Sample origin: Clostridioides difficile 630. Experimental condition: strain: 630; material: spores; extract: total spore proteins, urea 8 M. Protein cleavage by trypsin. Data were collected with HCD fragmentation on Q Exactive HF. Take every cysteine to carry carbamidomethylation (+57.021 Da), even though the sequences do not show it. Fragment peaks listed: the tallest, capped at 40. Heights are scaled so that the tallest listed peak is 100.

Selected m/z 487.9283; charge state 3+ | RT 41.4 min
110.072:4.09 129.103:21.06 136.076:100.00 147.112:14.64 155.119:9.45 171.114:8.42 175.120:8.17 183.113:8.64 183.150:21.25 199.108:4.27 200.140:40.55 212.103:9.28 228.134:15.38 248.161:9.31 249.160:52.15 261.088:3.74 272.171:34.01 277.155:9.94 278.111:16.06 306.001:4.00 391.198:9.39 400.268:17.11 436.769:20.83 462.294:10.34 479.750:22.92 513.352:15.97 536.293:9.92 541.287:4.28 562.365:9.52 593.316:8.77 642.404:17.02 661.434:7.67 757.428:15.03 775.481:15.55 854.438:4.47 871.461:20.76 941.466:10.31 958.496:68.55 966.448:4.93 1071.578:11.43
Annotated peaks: 136.076 Imm-Y; 175.120 y1; 200.140 int(NL-CO); 228.134 int(NL); 249.160 a2; 272.171 y2; 277.155 b2; 391.198 b3; 400.268 y3; 479.750 y8++; 513.352 y4; 536.293 y9++; 593.316 y10++; 642.404 y5; 757.428 y6; 854.438 y7-NH3; 871.461 y7; 941.466 y8-NH3; 958.496 y8; 1071.578 y9
Best match: IYNLSNDEIKPR (prob. 0.99)
Molecular formula: C64H104N18O21
Calculated monoisotopic mass: 1460.7623 Da
Matched intensity: 70%
Bond coverage: 10 of 11
Source protein: Protein-ADP-ribose hydrolase (CD630_08650, Q18A61)
Measured neutral mass: 1460.763 Da
Order not shown by the fragments: I1-Y2